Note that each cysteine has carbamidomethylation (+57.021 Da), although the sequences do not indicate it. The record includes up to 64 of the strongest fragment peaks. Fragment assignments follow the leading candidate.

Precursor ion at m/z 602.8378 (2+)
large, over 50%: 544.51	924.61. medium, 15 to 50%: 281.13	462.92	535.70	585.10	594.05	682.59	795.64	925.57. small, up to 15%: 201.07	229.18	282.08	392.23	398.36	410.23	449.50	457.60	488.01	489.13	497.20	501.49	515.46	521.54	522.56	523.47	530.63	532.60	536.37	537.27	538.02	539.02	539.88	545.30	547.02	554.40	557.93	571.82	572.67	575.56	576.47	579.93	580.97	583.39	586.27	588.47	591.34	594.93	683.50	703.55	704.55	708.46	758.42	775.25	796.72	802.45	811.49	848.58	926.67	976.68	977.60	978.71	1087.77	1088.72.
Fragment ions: 281.13 -> y2, 410.23 -> y3, 523.47 -> y4, 708.46 -> y7, 554.40 -> b5, 682.59 -> b7, 795.64 -> b8, 924.61 -> b9, 462.92 -> b9++, 1087.77 -> b10, 544.51 -> b10++, 392.23 -> y3-H2O, 536.37 -> b5-H2O, 594.05 -> parent-H2O++, 683.50 -> b7 isotope, 796.72 -> b8 isotope, 925.57 -> b9 isotope, 1088.72 -> b10 isotope
Candidate sequences:
- RINIGGALEYV - confident, 99%
Modifications: none
Precursor mass error: -0.1 ppm
Matched intensity: 60%
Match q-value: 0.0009
Measured neutral mass: 1203.661 Da
Residues whose order the peaks leave open: R1-I4, G6-A7

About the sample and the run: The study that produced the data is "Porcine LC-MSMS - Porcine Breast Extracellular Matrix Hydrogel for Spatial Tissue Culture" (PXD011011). Organism(s): Sus scrofa domesticus. Experimental condition: material: decellularized breast fatty tissue extracellular matrix. Proteins were cut into peptides with trypsin. Acquisition instrument: LTQ Orbitrap Elite. Fragment tolerance: 0.5 m/z.